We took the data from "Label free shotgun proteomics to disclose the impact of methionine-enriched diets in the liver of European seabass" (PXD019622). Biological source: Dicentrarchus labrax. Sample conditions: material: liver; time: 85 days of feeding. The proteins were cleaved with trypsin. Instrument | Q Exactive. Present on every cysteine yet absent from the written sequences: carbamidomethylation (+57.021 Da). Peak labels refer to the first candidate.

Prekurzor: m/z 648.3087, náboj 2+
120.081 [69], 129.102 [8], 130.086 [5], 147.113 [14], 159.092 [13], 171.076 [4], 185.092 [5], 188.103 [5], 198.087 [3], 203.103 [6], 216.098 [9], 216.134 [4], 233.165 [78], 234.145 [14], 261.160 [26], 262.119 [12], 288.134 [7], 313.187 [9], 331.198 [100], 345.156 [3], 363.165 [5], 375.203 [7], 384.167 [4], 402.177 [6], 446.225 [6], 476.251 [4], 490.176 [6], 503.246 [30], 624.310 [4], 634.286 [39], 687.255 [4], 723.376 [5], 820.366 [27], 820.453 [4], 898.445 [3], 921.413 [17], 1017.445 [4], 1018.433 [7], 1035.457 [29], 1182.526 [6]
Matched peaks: F immonium (120.081) | y1-H2O (129.102) | y1-NH3 (130.086) | y1 (147.113) | W immonium (159.092) | internal PS (185.092) | internal NT-CO (188.103) | internal NT-H2O (198.087) | internal NT (216.098) | y2-H2O (216.134) | a2 (233.165) | y2 (234.145) | b2 (261.160) | internal FN (262.119) | internal TW (288.134) | y3-H2O (313.187) | y3 (331.198) | internal FNT-H2O (345.156) | internal FNT (363.165) | b3 (375.203) | y7-NH3(2+) (402.177) | y4 (446.225) | b4 (476.251) | internal WMGD (490.176) | y5 (503.246) | y6 (634.286) | y7 (820.366) | y8 (921.413) | y9-H2O (1017.445) | y9-NH3 (1018.433) | y9 (1035.457) | y10 (1182.526)
Putative peptide: IFNTWMGDPSK [very strong, 99%]
Modifications: none
Molecular formula: C59H86N14O17S
Calculated mass: 1294.6016 Da
Error: +1.0 ppm
Matched intensity: 95%
Bonds covered: 10 of 10
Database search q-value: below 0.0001
Organism: Dicentrarchus labrax
Residues the ladder does not order: none